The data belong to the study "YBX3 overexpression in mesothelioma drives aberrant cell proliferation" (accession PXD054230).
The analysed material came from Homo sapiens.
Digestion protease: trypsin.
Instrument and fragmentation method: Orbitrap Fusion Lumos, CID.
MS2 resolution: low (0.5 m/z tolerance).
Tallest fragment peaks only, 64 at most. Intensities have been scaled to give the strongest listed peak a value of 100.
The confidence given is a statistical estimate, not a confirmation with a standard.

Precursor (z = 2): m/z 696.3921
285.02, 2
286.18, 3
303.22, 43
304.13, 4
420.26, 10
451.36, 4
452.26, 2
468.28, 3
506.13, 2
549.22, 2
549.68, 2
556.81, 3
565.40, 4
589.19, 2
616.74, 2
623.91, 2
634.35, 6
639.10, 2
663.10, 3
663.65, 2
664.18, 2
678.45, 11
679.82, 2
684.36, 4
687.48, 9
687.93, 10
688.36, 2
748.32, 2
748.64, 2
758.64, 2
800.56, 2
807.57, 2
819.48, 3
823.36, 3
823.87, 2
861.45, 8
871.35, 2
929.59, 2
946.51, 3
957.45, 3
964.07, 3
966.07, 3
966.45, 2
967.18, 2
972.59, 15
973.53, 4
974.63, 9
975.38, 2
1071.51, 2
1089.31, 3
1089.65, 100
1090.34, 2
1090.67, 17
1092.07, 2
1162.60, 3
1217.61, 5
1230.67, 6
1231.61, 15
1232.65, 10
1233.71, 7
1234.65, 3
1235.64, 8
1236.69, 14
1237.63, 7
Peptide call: [+304.2071]-DTINLLDQR, probability 99%
PTMs: a TMTpro tag on the N-terminus; Elemental formula: C53[13C]7H103N15[15N]2O20; Calculated mass: 1390.7741 Da; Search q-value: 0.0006; Precursor neutral mass: 1390.770 Da
Annotation: 286.18 (y2-NH3); 303.22 (y2); 420.26 (b1); 634.35 (b3); 687.48 (prec-H2O²⁺); 861.45 (b5); 972.59 (y8); 973.53 (y8 isotope); 974.63 (b6); 1089.65 (b7); 1217.61 (b8)